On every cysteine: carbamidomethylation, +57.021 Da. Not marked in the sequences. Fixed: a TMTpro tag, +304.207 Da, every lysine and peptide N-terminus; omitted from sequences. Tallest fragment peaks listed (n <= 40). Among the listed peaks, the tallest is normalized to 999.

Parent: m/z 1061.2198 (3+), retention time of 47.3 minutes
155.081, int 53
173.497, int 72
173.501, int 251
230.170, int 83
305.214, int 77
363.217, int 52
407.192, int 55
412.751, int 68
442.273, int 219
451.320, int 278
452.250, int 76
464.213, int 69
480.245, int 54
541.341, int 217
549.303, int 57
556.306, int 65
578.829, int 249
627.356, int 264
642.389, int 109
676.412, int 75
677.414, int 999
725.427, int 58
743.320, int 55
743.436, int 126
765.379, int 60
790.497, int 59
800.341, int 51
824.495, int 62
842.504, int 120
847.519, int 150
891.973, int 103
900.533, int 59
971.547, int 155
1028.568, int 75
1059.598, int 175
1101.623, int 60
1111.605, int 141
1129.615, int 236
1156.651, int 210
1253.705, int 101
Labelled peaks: y1 +K 451.320; y3 +PE 677.414; y4 +L 790.497; y5 +G 847.519; y7 +PD 1059.598; y8 +P 1156.651; y8^2+ 578.829; y9 +P 1253.705; y9^2+ 627.356; b1 +H 442.273; b2 +V 541.341; b3 +T 642.389; b4 +T 743.436; b5 +V 842.504; b6 +E 971.547; b7 +G 1028.568; b8 +T 1129.615; b4-18 725.427; b4-18^2+ 363.217; b5-18 824.495; b5-18^2+ 412.751; b8-18 1111.605; b8-18^2+ 556.306; a8 1101.623; int(PG) 155.081; int(PPPD) 407.192; int(PPPDG) 464.213; int(PPDGL) 480.245; whole tag 305.214
Top candidate: HVTTVEGTPGTTEQEGPPPDGLPEK (0.99)
Formula: C126[13C]14H223N31[15N]4O48
Calculated mass: 3180.6436 Da
Mass error: -1.9 ppm
Share of listed intensity explained: 83%
Cleavages seen: 15 of 24
Protein: AT-rich interaction domain 1A (Arid1a, D4A3E3)
Location: 1887-1911
Organism: Rattus norvegicus
Stretches of unproven order: P9-G16, P19-D20, P23-E24

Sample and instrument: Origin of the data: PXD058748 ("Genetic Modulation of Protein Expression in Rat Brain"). The sample derives from Rattus norvegicus. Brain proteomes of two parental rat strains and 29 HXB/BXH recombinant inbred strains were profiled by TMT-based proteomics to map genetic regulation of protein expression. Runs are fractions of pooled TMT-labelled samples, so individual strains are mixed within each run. The sample: material: whole brain. The protease used was trypsin. The mass spectrometer used was Orbitrap Fusion, with HCD as the fragmentation method.